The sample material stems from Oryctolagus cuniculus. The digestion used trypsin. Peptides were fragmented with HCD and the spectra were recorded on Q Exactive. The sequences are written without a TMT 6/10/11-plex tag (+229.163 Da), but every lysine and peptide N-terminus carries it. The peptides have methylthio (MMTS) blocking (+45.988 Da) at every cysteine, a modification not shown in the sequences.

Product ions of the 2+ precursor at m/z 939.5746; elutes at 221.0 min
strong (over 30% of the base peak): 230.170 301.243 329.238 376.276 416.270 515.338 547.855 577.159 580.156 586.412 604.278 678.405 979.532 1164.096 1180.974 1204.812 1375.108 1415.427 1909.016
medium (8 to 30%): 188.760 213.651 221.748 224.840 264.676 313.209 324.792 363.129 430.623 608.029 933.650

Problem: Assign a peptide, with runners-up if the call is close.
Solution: VSVYSVDVITPLK, probability 0.99

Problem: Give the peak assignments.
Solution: 230.170 whole tag, 301.243 a1, 329.238 b1, 376.276 y1, 416.270 b2, 515.338 b3, 586.412 y3, 678.405 b4, 979.532 b7